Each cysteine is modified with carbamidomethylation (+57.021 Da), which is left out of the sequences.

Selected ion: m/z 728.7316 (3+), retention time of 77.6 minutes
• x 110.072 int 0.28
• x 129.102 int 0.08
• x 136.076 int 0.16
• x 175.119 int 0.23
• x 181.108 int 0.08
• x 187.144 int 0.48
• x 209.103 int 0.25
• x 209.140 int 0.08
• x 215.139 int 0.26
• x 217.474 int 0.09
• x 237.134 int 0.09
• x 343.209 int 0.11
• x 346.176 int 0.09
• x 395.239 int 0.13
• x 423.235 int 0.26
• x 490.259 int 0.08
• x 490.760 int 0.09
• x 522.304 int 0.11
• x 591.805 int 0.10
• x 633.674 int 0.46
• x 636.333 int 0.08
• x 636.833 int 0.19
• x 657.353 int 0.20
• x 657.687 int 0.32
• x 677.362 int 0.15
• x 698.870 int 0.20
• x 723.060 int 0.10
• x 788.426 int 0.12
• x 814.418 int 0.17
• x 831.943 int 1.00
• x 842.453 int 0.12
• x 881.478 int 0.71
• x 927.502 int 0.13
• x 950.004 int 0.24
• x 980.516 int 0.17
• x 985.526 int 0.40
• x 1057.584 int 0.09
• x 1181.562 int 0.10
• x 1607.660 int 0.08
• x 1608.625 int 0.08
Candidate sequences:
1. TLAHVSQFSRPLEEVTTIR - 90%
Modifications: none | Share of listed intensity explained: 72% | Bond coverage: 7 of 18 | Protein's organism: Phaffia rhodozyma | Observed mass: 2183.173 Da | Stretches of unproven order: T1-L2, Q7-R10, P11-I18
Peak labels:
ion	m/z
y(14)++	831.943
y(15)++	881.478
a(2)+	187.144
y(16)+++	633.674
y(17)++	985.526
y(17)+++ 13C	657.687
immonium H	110.072
b(2)+	215.139
b(4)+	423.235
internal AH	209.103
y(16)++	950.004
y(1)+	175.119
y(17)+++	657.353
a(4)+	395.239
y(13)++	788.426
b(5)+	522.304
precursor-NH3+++	723.060
internal HV	237.134
y(9)+	1057.584
internal HV-CO	209.140
internal AH-CO	181.108

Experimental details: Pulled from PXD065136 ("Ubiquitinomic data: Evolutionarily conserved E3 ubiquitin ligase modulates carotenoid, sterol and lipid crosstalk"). Biological source: Phaffia rhodozyma. Digested with trypsin. Mass spectrometer Q Exactive HF-X, fragmentation HCD.